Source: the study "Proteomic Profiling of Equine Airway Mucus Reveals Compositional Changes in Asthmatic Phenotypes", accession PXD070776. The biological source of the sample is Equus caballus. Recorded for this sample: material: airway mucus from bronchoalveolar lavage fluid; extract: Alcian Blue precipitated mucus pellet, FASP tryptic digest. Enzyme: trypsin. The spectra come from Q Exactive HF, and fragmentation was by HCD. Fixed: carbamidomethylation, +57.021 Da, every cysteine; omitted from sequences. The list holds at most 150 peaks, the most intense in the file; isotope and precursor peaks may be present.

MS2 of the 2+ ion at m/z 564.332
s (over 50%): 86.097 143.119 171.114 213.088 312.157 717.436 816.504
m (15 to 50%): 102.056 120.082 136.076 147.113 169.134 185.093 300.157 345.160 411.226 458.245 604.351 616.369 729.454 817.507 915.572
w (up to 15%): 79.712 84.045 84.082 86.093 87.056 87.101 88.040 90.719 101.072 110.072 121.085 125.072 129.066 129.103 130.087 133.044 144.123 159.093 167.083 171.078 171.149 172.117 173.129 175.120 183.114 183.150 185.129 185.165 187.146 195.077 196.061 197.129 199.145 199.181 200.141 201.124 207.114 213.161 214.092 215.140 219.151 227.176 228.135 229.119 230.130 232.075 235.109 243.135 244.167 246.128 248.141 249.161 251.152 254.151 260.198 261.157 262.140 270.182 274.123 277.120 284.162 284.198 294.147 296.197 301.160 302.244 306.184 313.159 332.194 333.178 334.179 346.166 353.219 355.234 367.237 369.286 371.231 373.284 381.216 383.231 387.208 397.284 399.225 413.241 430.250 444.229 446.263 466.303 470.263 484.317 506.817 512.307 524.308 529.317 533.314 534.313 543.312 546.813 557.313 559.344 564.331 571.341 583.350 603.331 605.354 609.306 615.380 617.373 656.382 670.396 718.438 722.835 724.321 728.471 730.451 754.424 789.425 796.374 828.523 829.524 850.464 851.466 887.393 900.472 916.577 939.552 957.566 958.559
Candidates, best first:
#1 DPVVIACLIK [99%]
Elemental formula: C51H90N12O14S
Calculated mass: 1126.6420 Da
Share of listed intensity explained: 55%
Bonds covered: 9 of 9
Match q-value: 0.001
Measured neutral mass: 1126.649 Da
Peak labels: 84.082 (imm(K-NH3)), 86.097 (imm(L/I)), 87.101 (imm(L/I) iso1), 88.040 (a1), 129.103 (y1-H2O), 130.087 (y1-NH3), 133.044 (imm(C(cam))), 147.113 (y1), 169.134 (int. PV-CO), 171.149 (int. VV-CO), 185.093 (a2), 185.129 (int. IA), 185.165 (int. VI-CO), 195.077 (b2-H2O), 197.129 (int. PV), 199.145 (int. VV), 199.181 (int. LI-CO), 213.088 (b2), 213.161 (int. VI), 214.092 (b2 iso1), 227.176 (int. LI), 232.075 (int. AC), 246.128 (int. CL-CO), 260.198 (y2), 274.123 (int. CL), 284.162 (a3), 284.198 (int. VIA), 294.147 (b3-H2O), 296.197 (int. PVV), 312.157 (b3), 313.159 (b3 iso1), 345.160 (int. IAC), 346.166 (int. IAC iso1), 373.284 (y3), 383.231 (a4), 387.208 (int. CLI), 411.226 (b4), 444.229 (int. VIAC), 458.245 (int. IACL), 506.817 (y9^2+), 524.308 (b5), 533.314 (y4), 534.313 (y4 iso1), 564.331 (parent^2+), 604.351 (y5), 605.354 (y5 iso1), 717.436 (y6), 718.438 (y6 iso1), 816.504 (y7), 817.507 (y7 iso1), 915.572 (y8), 916.577 (y8 iso1)